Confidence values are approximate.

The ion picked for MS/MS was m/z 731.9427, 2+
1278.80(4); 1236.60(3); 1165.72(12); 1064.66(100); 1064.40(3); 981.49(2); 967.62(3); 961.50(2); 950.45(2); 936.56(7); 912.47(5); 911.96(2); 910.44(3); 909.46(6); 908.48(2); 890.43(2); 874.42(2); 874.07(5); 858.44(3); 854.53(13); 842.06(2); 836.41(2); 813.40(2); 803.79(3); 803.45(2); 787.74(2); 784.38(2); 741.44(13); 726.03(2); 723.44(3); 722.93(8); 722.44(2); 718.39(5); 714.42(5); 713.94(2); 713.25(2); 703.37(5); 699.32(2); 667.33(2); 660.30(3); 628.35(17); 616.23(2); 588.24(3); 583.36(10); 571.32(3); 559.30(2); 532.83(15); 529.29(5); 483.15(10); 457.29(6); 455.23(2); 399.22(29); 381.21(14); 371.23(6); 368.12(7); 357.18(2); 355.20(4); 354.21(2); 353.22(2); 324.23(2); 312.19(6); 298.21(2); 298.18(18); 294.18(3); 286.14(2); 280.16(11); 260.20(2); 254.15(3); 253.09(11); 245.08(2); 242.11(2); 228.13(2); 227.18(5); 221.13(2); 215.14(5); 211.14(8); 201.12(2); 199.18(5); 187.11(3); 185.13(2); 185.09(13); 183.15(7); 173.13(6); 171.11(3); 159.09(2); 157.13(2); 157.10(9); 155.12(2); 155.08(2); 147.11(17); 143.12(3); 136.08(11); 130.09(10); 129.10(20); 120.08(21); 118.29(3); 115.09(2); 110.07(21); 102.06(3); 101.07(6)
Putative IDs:
1. SPLTPILLGNPGRK - very strong
Calculated monoisotopic mass: 1461.8667 Da
Intensity explained: 61%
Bonds covered: 9 of 13
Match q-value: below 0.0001
Fragment assignments: 1064.66 y10, 399.22 b4, 129.10 y1-H2O, 298.18 b3, 628.35 y6, 147.11 y1, 532.83 y10++, 381.21 b4-H2O, 741.44 y7, 854.53 y8, 185.09 b2, 1165.72 y11, 280.16 b3-H2O, 130.09 y1-NH3, 583.36 y11++, 157.10 a2, 211.14 int(PL), 722.93 parent-H2O++, 183.15 int(PL-CO), 371.23 a4, 457.29 y4, 312.19 int(PLT), 215.14 int(LT), 227.18 int(IL), 199.18 int(IL-CO), 1278.80 y12, 143.12 int(LG-CO), 171.11 int(LG), 294.18 int(PLT-H2O), 967.62 y9, 155.08 int(PG), 722.44 b7, 324.23 int(PIL)

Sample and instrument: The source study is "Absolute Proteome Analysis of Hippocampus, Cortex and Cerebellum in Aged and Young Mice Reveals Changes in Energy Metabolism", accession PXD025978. The specimen is from Mus musculus. Conditions of this sample: strain: C57BL/10J; extract: SDS lysate, MED FASP LysC and trypsin digest. The proteins were cleaved with trypsin. Instrument used: Q Exactive HF. Fragmentation used: HCD.